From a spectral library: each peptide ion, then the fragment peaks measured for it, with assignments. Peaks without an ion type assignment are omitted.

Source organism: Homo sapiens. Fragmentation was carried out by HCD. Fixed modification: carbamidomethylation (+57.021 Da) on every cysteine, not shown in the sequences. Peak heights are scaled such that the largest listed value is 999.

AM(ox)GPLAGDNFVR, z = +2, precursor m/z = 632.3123
{120.082, 59} F immonium,
{155.081, 226} b2-CH4SO,
{175.119, 161} y1,
{183.150, 53} internal PL-CO,
{205.065, 29} internal M(ox)G,
{211.144, 28} internal PL,
{212.103, 35} b3-CH4SO,
{219.080, 296} b2,
{244.091, 27} internal AGD,
{268.165, 134} internal GPL,
{276.102, 65} b3,
{415.202, 34} internal M(ox)GPL,
{458.244, 67} a5,
{486.240, 46} b5,
{493.280, 53} b6-CH4SO,
{494.765, 130} y9²⁺,
{523.278, 61} y10²⁺,
{535.299, 291} y4,
{600.313, 152} p-CH4SO²⁺,
{707.348, 891} y6,
{778.386, 734} y7,
{891.470, 163} y8,
{988.522, 308} y9,
{1045.544, 999} y10
P(correct): 0.99

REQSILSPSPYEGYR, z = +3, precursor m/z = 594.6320
{136.076, 32} Y immonium,
{157.097, 217} internal SP-CO,
{167.082, 29} internal SP-H2O,
{173.128, 36} internal SI-CO,
{175.120, 79} y1,
{185.093, 235} internal SP,
{201.124, 84} internal SI,
{272.124, 32} internal SPS,
{298.661, 39} b5-H2O²⁺,
{392.685, 400} y6²⁺,
{395.205, 182} y3,
{398.720, 36} b7-H2O²⁺,
{407.726, 100} b7²⁺,
{414.211, 30} b3,
{427.197, 101} y7-H2O²⁺,
{436.196, 25} y7²⁺,
{483.232, 95} b4-H2O,
{484.727, 215} y8²⁺,
{501.240, 263} b4,
{524.249, 151} y4,
{528.243, 32} y9²⁺,
{586.333, 167} a5,
{596.323, 25} b5-H2O,
{614.326, 656} b5,
{687.308, 270} y5,
{699.416, 174} a6,
{727.412, 458} b6,
{784.361, 999} y6,
{786.447, 146} a7,
{796.435, 211} b7-H2O,
{814.443, 750} b7,
{871.400, 273} y7,
{950.434, 37} y8-H2O,
{968.445, 694} y8,
{980.506, 25} b9-H2O,
{998.525, 135} b9,
{1055.480, 211} y9,
{1168.557, 26} y10
P(correct): 0.99

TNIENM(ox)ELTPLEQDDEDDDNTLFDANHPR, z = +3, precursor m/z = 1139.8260
{175.119, 46} y1,
{198.087, 45} b2-H2O,
{216.098, 999} b2,
{243.134, 42} internal IE,
{272.172, 493} y2,
{312.156, 34} b3-NH3,
{329.182, 329} b3,
{357.178, 41} internal NIE,
{391.128, 65} internal ENM(ox),
{409.231, 125} y3,
{458.225, 175} b4,
{504.215, 64} internal IENM(ox),
{523.276, 105} y4,
{555.240, 58} b5-NH3,
{572.268, 40} b5,
{584.281, 33} y10-NH3²⁺,
{594.311, 643} y5,
{698.303, 55} internal PLEQDD,
{701.298, 33} b6-H2O,
{702.281, 160} b6-NH3,
{709.340, 242} y6,
{719.305, 55} b6,
{848.350, 61} b7,
{856.406, 226} y7,
{897.436, 52} b8-CH4SO,
{943.413, 122} b8-H2O,
{944.414, 152} b8-NH3,
{944.895, 38} y16²⁺,
{961.429, 158} b8,
{969.490, 117} y8,
{1044.470, 115} b9-H2O,
{1045.460, 241} b9-NH3,
{1062.482, 142} b9,
{1073.425, 39} y18²⁺,
{1178.500, 491} y20²⁺,
{1184.582, 99} y10,
{1229.027, 151} y21²⁺,
{1229.520, 326} y21²⁺ iso1,
{1285.580, 55} y22²⁺,
{1299.615, 53} y11
P(correct): 0.99

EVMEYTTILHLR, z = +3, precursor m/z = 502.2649
{136.075, 286} Y immonium,
{175.119, 217} y1,
{185.092, 52} internal TT-H2O,
{187.144, 80} internal TI-CO,
{201.123, 779} a2,
{203.102, 50} internal TT,
{211.107, 126} b2-H2O,
{213.134, 50} y3²⁺,
{215.139, 50} internal TI,
{229.118, 193} b2,
{233.095, 332} internal ME-CO,
{237.123, 161} internal YT-CO,
{247.107, 152} internal YT-H2O,
{251.149, 55} internal LH,
{261.090, 562} internal ME,
{265.118, 342} internal YT,
{269.676, 88} y4²⁺,
{288.202, 202} y2,
{293.113, 63} internal EY,
{326.217, 82} y5²⁺,
{342.148, 196} b3-H2O,
{367.736, 98} y6-H2O²⁺,
{376.741, 182} y6²⁺,
{408.234, 54} y3-NH3,
{424.152, 86} internal MEY,
{425.261, 634} y3,
{427.266, 299} y7²⁺,
{499.792, 54} y8-H2O²⁺,
{508.797, 305} y8²⁺,
{538.345, 999} y4,
{564.313, 288} y9-H2O²⁺,
{573.320, 138} y9²⁺,
{638.838, 102} y10²⁺,
{651.429, 527} y5,
{752.476, 737} y6,
{853.523, 604} y7,
{1016.587, 364} y8,
{1145.630, 82} y9
P(correct): 0.99

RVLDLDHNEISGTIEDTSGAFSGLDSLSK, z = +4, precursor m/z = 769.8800
{120.081, 419} b2-NH3²⁺,
{227.066, 69} internal ED-H2O,
{234.144, 167} y2,
{235.106, 70} internal FS,
{245.076, 70} internal ED,
{347.227, 59} y3,
{358.160, 62} internal IED,
{434.260, 203} y4,
{482.253, 94} b8²⁺,
{484.289, 142} b4,
{546.774, 455} b9²⁺,
{549.287, 190} y5,
{603.319, 366} b10²⁺,
{636.980, 151} b17³⁺,
{637.825, 92} b11-H2O²⁺,
{646.833, 155} b11²⁺,
{662.374, 99} y6,
{666.340, 69} b12-H2O²⁺,
{666.840, 70} b12-H2O²⁺ iso1,
{675.343, 148} b12²⁺,
{712.393, 229} b6,
{716.861, 999} b13-H2O²⁺,
{719.391, 619} y7,
{725.867, 571} b13²⁺,
{773.404, 334} b14-H2O²⁺,
{782.408, 270} b14²⁺,
{788.409, 63} y8-H2O,
{806.424, 834} y8,
{838.424, 63} b15-NH3²⁺,
{846.930, 442} b15²⁺,
{849.458, 80} b7,
{904.443, 509} b16²⁺,
{945.963, 85} b17-H2O²⁺,
{946.464, 109} b8-NH3,
{953.492, 710} y9,
{954.963, 75} b17²⁺,
{989.979, 59} b18-NH3²⁺,
{1017.988, 135} b19-H2O²⁺,
{1024.528, 178} y10,
{1026.995, 151} b19²⁺,
{1062.513, 229} b20²⁺,
{1081.550, 451} y11,
{1168.582, 214} y12,
{1205.624, 92} b10
P(correct): 0.99

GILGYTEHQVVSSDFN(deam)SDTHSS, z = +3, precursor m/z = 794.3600
{143.118, 870} a2,
{171.113, 579} b2,
{187.107, 74} internal VS,
{200.139, 175} internal QV-CO,
{228.134, 232} internal QV,
{239.113, 166} internal TH,
{266.125, 71} internal HQ,
{272.087, 145} internal SSD-H2O,
{284.196, 196} b3,
{290.098, 158} internal SSD,
{312.128, 86} y3-H2O,
{330.140, 306} y3,
{431.190, 315} y4,
{448.177, 133} y8²⁺,
{496.212, 88} internal TEHQ,
{528.206, 144} y5-H2O,
{546.217, 72} y5,
{549.779, 70} b10²⁺,
{550.278, 76} b10²⁺ iso1,
{615.237, 70} y6-H2O,
{633.252, 388} y6,
{730.261, 69} y7-H2O,
{748.273, 999} y7,
{824.349, 72} y15²⁺,
{895.341, 741} y8,
{992.357, 170} y9-H2O,
{999.485, 244} b9,
{1010.373, 164} y9,
{1049.435, 356} y19²⁺,
{1097.391, 397} y10,
{1098.565, 506} b10,
{1105.978, 257} y20²⁺,
{1166.437, 184} y11-H2O,
{1184.424, 745} y11,
{1197.634, 281} b11,
{1283.503, 342} y12
P(correct): 0.99